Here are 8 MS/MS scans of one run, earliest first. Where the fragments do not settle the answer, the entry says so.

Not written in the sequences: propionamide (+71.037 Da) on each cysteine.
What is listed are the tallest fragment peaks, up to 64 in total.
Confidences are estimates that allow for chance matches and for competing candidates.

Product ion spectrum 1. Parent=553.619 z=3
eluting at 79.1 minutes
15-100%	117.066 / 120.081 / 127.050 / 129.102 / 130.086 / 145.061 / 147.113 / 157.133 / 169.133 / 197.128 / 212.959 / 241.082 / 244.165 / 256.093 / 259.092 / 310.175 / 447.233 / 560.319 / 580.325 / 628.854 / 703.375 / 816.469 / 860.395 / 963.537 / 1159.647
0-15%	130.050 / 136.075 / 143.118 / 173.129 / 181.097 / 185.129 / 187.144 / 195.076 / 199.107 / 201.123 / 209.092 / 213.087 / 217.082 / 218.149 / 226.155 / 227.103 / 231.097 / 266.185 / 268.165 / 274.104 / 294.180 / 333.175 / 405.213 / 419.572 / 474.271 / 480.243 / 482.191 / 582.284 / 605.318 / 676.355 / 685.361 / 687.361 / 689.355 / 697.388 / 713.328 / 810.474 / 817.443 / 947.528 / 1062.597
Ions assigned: 147.113 y1 +K, 310.175 y2 +Y, 447.233 y3 +H, 560.319 y4 +I, 703.375 y5 +E(+14.02), 816.469 y6 +L, 963.537 y7 +F, 1062.597 y8 +V, 1159.647 y9 +P, 580.325 y9++, 628.854 y10++ +P, 145.061 b2 +GS, 274.104 b3 +E, 129.102 y1-H2O, 130.086 y1-NH3, 685.361 y5-H2O, 127.050 b2-H2O, 256.093 b3-H2O, 482.191 b5-H2O, 117.066 a2, 169.133 int. PV-CO, 197.128 int. PV, 199.107 int. EP-CO, 209.092 int. EP-H2O, 217.082 int. SE, 227.103 int. EP, 231.097 int. EE-CO, 241.082 int. EE-H2O, 259.092 int. EE, 294.180 int. PPV, 697.388 int. PPVFLE(+14.02), 120.081 immonium F, 136.075 immonium Y
Best candidate: GSEEPPVFLE(+14.02)IHYK
Confidence in the match: 90%
Could also be: none
Bonds covered: 12 of 13 | Source protein: Cytosol aminopeptidase (LAP3, P00727)

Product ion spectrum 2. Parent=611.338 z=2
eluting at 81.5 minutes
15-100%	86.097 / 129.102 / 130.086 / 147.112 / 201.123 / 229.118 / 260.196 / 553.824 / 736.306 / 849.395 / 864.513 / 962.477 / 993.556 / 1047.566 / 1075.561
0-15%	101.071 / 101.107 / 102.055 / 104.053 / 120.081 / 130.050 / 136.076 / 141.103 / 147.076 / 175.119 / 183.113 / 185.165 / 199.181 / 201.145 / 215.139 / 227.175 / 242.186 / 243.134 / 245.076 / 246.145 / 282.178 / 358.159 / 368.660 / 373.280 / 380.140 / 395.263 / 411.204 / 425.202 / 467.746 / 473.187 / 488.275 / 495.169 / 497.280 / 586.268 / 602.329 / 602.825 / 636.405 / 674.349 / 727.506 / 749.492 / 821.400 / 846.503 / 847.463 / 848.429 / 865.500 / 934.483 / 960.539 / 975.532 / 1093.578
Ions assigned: nothing assigned
Best candidate: unassigned

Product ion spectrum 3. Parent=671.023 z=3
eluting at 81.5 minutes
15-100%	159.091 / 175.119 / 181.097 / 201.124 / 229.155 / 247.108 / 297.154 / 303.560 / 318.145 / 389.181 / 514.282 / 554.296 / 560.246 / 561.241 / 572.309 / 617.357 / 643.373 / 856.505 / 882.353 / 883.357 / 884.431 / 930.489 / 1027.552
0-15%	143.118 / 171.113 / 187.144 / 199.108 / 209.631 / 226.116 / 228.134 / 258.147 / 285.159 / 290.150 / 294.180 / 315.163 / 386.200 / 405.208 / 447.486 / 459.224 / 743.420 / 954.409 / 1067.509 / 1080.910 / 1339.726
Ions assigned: 175.119 y1 +R, 405.208 y3 +TE, 617.357 y5 +LV, 930.489 y8 +GQQ, 1027.552 y9 +P, 514.282 y9++, 247.108 b2 +(+27.99)-FA, 318.145 b3 +A, 389.181 b4 +A, 560.246 b6 +NG, 290.150 a3, 143.118 int. GI-CO, 171.113 int. GI, 181.097 int. PT-H2O, 199.108 int. PT, 201.124 int. VT
Best candidate: (+27.99)-FAAANGIPTIPGQQLVTER
Confidence in the match: 90%
Could also be: none
Bonds covered: 9 of 18 | Source protein: Isoaspartyl peptidase/L-asparaginase (ASRGL1, Q32LE5)

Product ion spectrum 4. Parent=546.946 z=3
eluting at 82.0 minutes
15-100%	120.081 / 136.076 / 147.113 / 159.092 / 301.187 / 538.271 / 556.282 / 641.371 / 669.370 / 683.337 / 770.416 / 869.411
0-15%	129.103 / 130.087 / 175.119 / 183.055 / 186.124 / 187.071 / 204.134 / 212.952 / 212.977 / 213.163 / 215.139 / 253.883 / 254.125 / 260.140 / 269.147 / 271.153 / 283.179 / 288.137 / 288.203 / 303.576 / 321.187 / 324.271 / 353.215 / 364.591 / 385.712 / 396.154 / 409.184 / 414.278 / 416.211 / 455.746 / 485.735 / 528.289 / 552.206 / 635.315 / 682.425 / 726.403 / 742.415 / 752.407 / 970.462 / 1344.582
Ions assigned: 147.113 y1 +K, 204.134 y2 +G, 301.187 y3 +P, 416.211 y4 +D, 683.337 y7 +D(-18.01)GL, 869.411 y8 +W, 970.462 y9 +T, 485.735 y9++, 271.153 b2 +NR, 556.282 b5 +PTS, 669.370 b6 +I, 770.416 b7 +T, 385.712 b7++, 129.103 y1-H2O, 130.087 y1-NH3, 186.124 y2-H2O, 283.179 y3-H2O, 254.125 b2-NH3, 538.271 b5-H2O, 752.407 b7-H2O, 528.289 a5, 641.371 a6, 215.139 int. IT, 260.140 int. TW-CO, 288.137 int. TW, 159.092 immonium W
Best candidate: NRPTSITWD(-18.01)GLDPGK
Confidence in the match: 75%
Could also be: NRPTSITWDGLD(-18.01)PGK, 10%; anything else, 15%
The fragments leave the site open.
Source protein: Phosphatidylethanolamine-binding protein 1 (PEBP1, P13696)

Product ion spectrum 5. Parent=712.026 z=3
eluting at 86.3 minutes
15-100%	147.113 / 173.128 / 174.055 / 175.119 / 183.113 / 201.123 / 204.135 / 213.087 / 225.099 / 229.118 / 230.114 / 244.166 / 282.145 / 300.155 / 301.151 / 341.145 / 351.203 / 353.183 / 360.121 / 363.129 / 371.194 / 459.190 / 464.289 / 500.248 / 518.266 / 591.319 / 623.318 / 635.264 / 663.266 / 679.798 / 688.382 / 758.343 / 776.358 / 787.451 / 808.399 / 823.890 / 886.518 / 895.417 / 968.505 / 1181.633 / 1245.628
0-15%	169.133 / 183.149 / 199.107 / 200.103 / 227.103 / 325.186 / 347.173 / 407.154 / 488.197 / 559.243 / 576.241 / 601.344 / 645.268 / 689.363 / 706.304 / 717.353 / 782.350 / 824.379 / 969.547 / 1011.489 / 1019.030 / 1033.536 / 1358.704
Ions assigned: 147.113 y1 +K, 204.135 y2 +G, 351.203 y3 +F, 464.289 y4 +L, 601.344 y5 +H, 688.382 y6 +S, 787.451 y7 +V, 886.518 y8 +V, 1033.536 y9 +M(+15.99), 1245.628 y11 +PD, 623.318 y11++, 1358.704 y12 +L, 201.123 b2 +IS, 776.358 b7, 969.547 y9-CH4SO, 1181.633 y11-CH4SO, 591.319 y11-CH4SO++, 183.113 b2-H2O, 559.243 b5-H2O, 758.343 b7-H2O, 173.128 a2, 200.103 int. QA, 213.087 int. PD, 225.099 int. SH, 230.114 int. TQ, 301.151 int. TQA, 360.121 int. PDM(+15.99), 363.129 int. SGW(+31.99), 459.190 int. PDM(+15.99)V
Best candidate: ISGW(+31.99)TQALPDM(+15.99)VVSHLFGK
Confidence in the match: 85%
Could also be: anything else, 15%
Bonds covered: 12 of 18 | Source protein: Protein NDRG1 (NDRG1, Q3SYX0)

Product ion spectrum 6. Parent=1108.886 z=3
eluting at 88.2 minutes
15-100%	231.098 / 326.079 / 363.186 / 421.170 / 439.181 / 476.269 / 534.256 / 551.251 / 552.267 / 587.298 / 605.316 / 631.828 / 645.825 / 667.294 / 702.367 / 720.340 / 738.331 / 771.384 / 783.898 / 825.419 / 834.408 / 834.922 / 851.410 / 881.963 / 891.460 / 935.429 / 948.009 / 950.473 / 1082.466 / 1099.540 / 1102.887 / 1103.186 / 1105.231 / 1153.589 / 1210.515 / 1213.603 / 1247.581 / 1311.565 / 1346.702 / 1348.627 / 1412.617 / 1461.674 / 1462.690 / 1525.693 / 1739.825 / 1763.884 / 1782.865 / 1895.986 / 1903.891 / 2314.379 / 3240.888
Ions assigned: 363.186 y3 +SEK, 476.269 y4 +L, 605.316 y5 +E, 720.340 y6 +D, 935.429 y8 +TN, 1082.466 y9 +M(+15.99), 1210.515 y10 +Q, 1311.565 y11 +T, 1412.617 y12 +T, 1525.693 y13 +L, 1739.825 y15 +TI, 587.298 y5-H2O, 1348.627 y12-CH4SO, 439.181 b4-NH3, 552.267 b5-NH3, 667.294 b6-NH3, 738.331 b7-NH3, 851.410 b8-NH3, 950.473 b9-NH3, 1153.589 b11-H2O, 645.825 b12-H2O++, 702.367 b13-H2O++, 783.898 b14-H2O++, 834.922 b15-NH3++, 891.460 b16-NH3++, 948.009 b17-NH3++, 1102.887 precursor-NH3+++, 231.098 int. TE
Best candidate: QPTELDALVFGHLYTILTTQM(+15.99)TNDELSEK via the M+1 peak
Confidence in the match: 85%
Could also be: anything else, 15%
Bonds covered: 11 of 28 | Source protein: Metaxin-2 (MTX2, F6RBN9)

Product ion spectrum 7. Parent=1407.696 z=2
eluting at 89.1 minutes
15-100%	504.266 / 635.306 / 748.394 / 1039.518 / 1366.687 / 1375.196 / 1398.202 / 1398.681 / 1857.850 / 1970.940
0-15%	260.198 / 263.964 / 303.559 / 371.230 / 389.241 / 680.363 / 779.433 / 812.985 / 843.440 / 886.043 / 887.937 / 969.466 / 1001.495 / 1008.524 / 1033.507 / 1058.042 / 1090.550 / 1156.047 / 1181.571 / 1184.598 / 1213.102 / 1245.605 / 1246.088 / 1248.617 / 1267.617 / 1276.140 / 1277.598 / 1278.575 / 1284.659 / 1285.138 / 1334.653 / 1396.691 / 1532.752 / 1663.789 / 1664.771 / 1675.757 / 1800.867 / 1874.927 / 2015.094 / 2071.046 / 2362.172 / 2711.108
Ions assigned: 260.198 y2 +IK, 389.241 y3 +E, 504.266 y4 +D, 635.306 y5 +M, 748.394 y6 +I, 1039.518 y8 +YQ, 1267.617 y10 +EV, 1532.752 y12 +HQ, 1663.789 y13 +M, 1800.867 y14 +H, 1857.850 y15 +G, 1970.940 y16 +L, 1184.598 y20++, 1213.102 y21++ +G, 1248.617 y22++ +A, 843.440 b9, 887.937 b17++, 969.466 b18++ +Y, 1033.507 b19++ +Q, 1277.598 b23++, 371.230 y3-H2O, 1090.550 y18-H2O++, 1375.196 precursor-CH4SO++, 1398.202 precursor-H2O++, 1398.681 precursor-NH3++
Best candidate: VM(+15.99)AAGGLQVLGHMHQEVYQIMDEIK via the M+1 peak
Confidence in the match: 99%
Could also be: none
Bonds covered: 16 of 24 | Source protein: Alanine--glyoxylate aminotransferase (AGXT, A7MBF1)

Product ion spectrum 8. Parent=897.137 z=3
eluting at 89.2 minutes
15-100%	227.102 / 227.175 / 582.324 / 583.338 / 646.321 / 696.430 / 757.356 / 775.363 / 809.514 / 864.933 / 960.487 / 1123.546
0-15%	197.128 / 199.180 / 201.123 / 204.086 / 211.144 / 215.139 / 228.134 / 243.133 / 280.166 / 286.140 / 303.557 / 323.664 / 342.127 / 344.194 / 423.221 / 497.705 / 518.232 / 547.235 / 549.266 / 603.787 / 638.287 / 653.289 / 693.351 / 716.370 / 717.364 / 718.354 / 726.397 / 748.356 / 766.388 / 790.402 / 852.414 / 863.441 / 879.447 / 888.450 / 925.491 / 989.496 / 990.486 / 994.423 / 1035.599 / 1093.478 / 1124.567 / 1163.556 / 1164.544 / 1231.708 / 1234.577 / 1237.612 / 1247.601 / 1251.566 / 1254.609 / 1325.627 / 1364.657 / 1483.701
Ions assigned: 549.266 y5, 646.321 y6 +P, 323.664 y6++, 775.363 y7 +E, 888.450 y8 +I, 989.496 y9 +T, 1163.556 y10 +C, 227.175 b2 +LL, 696.430 b7, 809.514 b8 +I, 1035.599 b10 +PE, 201.123 y2-NH3, 582.324 y6-CH4SO, 757.356 y7-H2O, 925.491 y9-CH4SO, 199.180 a2, 228.134 int. AGV, 286.140 int. GVE, 344.194 int. PVF, 423.221 int. PEPV, 717.364 int. PEPVFF
Best candidate: LLLAGVEIPEPVFFCTIEPPSM(+15.99)AK via the M+1 peak
Confidence in the match: 85%
Could also be: anything else, 15%
Bonds covered: 10 of 23 | Source protein: Ribosome-releasing factor 2, mitochondrial (GFM2, A6QNM2)

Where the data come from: The sample analysed here came from Bos taurus. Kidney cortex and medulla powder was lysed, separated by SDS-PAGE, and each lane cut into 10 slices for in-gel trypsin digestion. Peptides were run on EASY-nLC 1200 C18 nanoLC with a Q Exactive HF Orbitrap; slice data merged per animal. Conditions of this sample: strain: German Holstein; material: kidney cortex and medulla; medium: total mixed ration, 15% crude protein. The protein sample was treated with trypsin for digestion. For these measurements the instrument was Q Exactive HF.